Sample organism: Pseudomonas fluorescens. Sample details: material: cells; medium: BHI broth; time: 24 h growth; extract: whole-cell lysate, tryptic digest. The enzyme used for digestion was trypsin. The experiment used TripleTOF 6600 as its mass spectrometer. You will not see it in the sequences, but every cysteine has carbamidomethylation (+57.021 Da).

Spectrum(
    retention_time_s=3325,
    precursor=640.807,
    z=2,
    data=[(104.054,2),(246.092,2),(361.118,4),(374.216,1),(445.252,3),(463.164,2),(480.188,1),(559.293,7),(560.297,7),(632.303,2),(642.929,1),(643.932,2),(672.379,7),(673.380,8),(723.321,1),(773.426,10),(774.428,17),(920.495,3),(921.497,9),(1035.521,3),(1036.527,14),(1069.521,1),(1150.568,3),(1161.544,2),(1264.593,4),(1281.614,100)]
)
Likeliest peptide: MNDFTLNAQAR (99%)
Modifications: none | Elemental formula: C53H85N17O18S | Theoretical neutral mass: 1279.5979 Da | Share of listed intensity explained: 20% | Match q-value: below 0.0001 | From protein: Large ribosomal subunit protein bL25 (rplY, C3KCS0) | Protein positions: 1-11 | Residues whose order the peaks leave open: M1-N2, Q9-R11
Peaks accounted for: y7 773.426, y6 672.379, y5 559.293, b3 361.118, y9 1035.521, y8 920.495, y4 445.252, M immonium 104.054, b2 246.092, y3 374.216